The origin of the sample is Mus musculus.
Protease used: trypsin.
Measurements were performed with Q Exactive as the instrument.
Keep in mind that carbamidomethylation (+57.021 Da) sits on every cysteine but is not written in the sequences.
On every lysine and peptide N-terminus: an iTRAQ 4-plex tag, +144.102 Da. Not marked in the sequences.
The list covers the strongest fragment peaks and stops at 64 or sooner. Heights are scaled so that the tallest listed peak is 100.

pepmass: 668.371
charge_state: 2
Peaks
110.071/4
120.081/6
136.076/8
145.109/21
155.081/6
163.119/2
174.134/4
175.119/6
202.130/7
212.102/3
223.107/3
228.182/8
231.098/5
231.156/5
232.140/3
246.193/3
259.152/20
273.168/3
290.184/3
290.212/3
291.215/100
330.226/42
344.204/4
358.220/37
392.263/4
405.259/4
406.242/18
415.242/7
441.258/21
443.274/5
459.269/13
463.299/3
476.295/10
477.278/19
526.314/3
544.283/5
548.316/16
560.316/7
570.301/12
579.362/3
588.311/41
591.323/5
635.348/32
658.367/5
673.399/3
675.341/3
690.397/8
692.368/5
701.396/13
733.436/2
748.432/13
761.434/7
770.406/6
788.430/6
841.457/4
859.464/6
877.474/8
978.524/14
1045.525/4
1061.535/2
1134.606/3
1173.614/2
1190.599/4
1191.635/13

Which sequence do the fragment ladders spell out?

Neutral mass 1334.727 Da (precursor m/z 668.371, 2+).

From the C-terminus, the y series, with water plus one proton (19.018) as its origin:
y1 291.215: +272.197 = K(+144.10)
y2 406.242: +115.027 = D
y3 477.278: +71.036 = A
y4 548.316: +71.038 = A
y5 635.348: +87.032 = S
y6 748.432: +113.084 = L/I
y7 877.474: +129.042 = E
y8 978.524: +101.050 = T
y(n) 1134.606: +156.082 = a gap consistent with R, or G + V
Remaining mass between the last y ion and MH+: 201.13 = G with the terminal +144.10

Take a proton (1.007) as the start and read the b series from the N-terminus:
b1 202.130: +201.123 = G with the terminal +144.10
b2 259.152: +57.022 = G
b3 358.220: +99.068 = V
b4 459.269: +101.049 = T
b5 588.311: +129.042 = E
b6 701.396: +113.085 = L/I
b7 788.430: +87.034 = S
b8 859.464: +71.034 = A
b(n) 1045.525: +186.061 = a gap consistent with W, or A + D, or E + G
MH+ - H2O - last b ion: 272.20 = K(+144.10)

Answer: the peptide is GGVTEISAADK, with calculated mass 1334.729 Da. Telling L from I takes more than these masses.

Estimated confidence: near certain, 99%
Ions assigned: 145.109 (cleaved tag), 174.134 (a1), 202.130 (b1), 231.098 (TE internal), 231.156 (a2), 259.152 (b2), 291.215 (y1), 330.226 (a3), 358.220 (b3), 406.242 (y2), 441.258 (b4-H2O), 459.269 (b4), 477.278 (y3), 548.316 (y4), 560.316 (a5), 570.301 (b5-H2O), 588.311 (b5), 635.348 (y5), 673.399 (a6), 701.396 (b6), 748.432 (y6), 788.430 (b7), 841.457 (b8-H2O), 859.464 (b8), 877.474 (y7), 978.524 (y8), 1045.525 (b10), 1134.606 (y10)